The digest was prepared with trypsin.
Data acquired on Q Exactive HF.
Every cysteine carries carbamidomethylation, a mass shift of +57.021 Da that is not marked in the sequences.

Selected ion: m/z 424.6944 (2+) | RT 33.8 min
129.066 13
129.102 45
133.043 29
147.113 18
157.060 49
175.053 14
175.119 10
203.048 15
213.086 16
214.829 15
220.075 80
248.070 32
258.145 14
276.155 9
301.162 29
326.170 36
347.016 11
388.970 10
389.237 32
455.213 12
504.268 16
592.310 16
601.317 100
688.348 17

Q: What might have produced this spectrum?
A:
1) CSPDIEK | almost certain

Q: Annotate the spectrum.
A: {"y5": 601.317, "a2": 220.075, "y1-H2O": 129.102, "int PDI": 326.170, "b2": 248.070, "y3": 389.237, "a1": 133.043, "y5++": 301.162, "y1": 147.113, "y6": 688.348, "y4": 504.268, "int PD": 213.086, "y2-H2O": 258.145, "int PDIE": 455.213, "y2": 276.155}

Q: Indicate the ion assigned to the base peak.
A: m/z 601.317, ion y5, the last 5 residues (PDIEK), charge 1+.

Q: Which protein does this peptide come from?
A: Frizzled-4 (Fzd4, A0A2B4SXW0), residues 458 to 464.

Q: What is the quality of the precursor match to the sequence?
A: The calculated value is m/z 424.6946, and the resulting error is -0.4 ppm.

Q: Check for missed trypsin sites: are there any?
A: None were missed.